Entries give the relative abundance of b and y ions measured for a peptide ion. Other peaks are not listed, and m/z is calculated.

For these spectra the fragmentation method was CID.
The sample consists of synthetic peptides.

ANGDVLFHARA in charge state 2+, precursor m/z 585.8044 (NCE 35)
mz=186.087 int=0.036 b2
mz=243.109 int=0.054 b3
mz=246.156 int=0.143 y2
mz=301.164 int=0.054 y5^2
mz=317.193 int=0.232 y3
mz=357.706 int=0.054 y6^2
mz=358.136 int=0.179 b4
mz=407.240 int=0.143 y7^2
mz=427.711 int=0.054 b8^2
mz=454.252 int=0.982 y4
mz=457.204 int=0.625 b5
mz=463.230 int=0.036 b9^2
mz=464.754 int=0.125 y8^2
mz=493.264 int=0.589 y9^2
mz=541.281 int=0.786 b10^2
mz=550.286 int=0.482 y10^2
mz=570.288 int=0.268 b6
mz=601.320 int=0.982 y5
mz=714.405 int=1.000 y6
mz=717.357 int=0.089 b7
mz=813.473 int=0.375 y7
mz=854.416 int=0.214 b8
mz=925.453 int=0.143 b9
mz=928.500 int=0.089 y8
mz=985.521 int=0.196 y9

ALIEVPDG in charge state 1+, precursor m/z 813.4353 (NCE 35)
mz=288.119 int=0.060 y3
mz=298.213 int=0.030 b3
mz=387.187 int=0.030 y4
mz=427.255 int=0.160 b4
mz=516.230 int=0.030 y5
mz=526.324 int=1.000 b5
mz=623.376 int=0.020 b6
mz=629.314 int=0.010 y6
mz=738.403 int=0.020 b7

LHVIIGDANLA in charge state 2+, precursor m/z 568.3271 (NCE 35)
mz=203.139 int=0.020 y2
mz=251.150 int=0.010 b2
mz=317.182 int=0.010 y3
mz=350.219 int=0.030 b3
mz=388.219 int=0.020 y4
mz=410.240 int=0.020 b8^2
mz=463.303 int=0.090 b4
mz=467.261 int=0.240 b9^2
mz=503.246 int=0.050 y5
mz=511.785 int=0.050 y10^2
mz=523.803 int=1.000 b10^2
mz=560.267 int=0.280 y6
mz=576.387 int=0.100 b5
mz=633.408 int=0.030 b6
mz=673.352 int=0.100 y7
mz=748.435 int=0.050 b7
mz=786.436 int=0.020 y8
mz=819.472 int=0.060 b8
mz=933.515 int=0.330 b9

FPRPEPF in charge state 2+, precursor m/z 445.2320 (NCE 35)
mz=166.086 int=0.010 y1
mz=245.128 int=0.050 b2
mz=263.139 int=0.830 y2
mz=314.166 int=0.050 b5^2
mz=362.692 int=0.600 b6^2
mz=371.698 int=0.300 y6^2
mz=392.182 int=0.020 y3
mz=401.230 int=0.130 b3
mz=489.234 int=0.070 y4
mz=498.282 int=0.020 b4
mz=627.325 int=1.000 b5
mz=645.336 int=0.150 y5
mz=724.378 int=0.050 b6
mz=742.388 int=0.170 y6

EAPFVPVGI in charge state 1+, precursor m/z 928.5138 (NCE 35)
mz=298.140 int=0.030 b3
mz=385.245 int=1.000 y4
mz=445.208 int=0.030 b4
mz=484.313 int=0.050 y5
mz=544.277 int=0.480 b5
mz=641.329 int=0.030 b6
mz=728.434 int=0.590 y7
mz=740.398 int=0.130 b7
mz=797.419 int=0.150 b8

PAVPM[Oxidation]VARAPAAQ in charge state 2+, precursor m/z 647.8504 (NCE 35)
mz=268.166 int=0.100 b3
mz=386.203 int=0.060 y4
mz=455.252 int=0.010 b9^2
mz=457.241 int=0.040 y5
mz=465.745 int=0.020 y9^2
mz=503.779 int=0.020 b10^2
mz=512.254 int=0.020 b5
mz=514.271 int=1.000 y10^2
mz=539.297 int=0.060 b11^2
mz=563.805 int=0.120 y11^2
mz=574.816 int=0.120 b12^2
mz=599.324 int=0.040 y12^2
mz=611.322 int=0.100 b6
mz=613.342 int=0.070 y6
mz=682.359 int=0.020 b7
mz=684.379 int=0.070 y7
mz=783.447 int=0.040 y8
mz=838.460 int=0.060 b8
mz=909.497 int=0.110 b9
mz=930.483 int=0.020 y9
mz=1027.535 int=0.520 y10
mz=1077.587 int=0.020 b11
mz=1126.604 int=0.020 y11
mz=1148.625 int=0.040 b12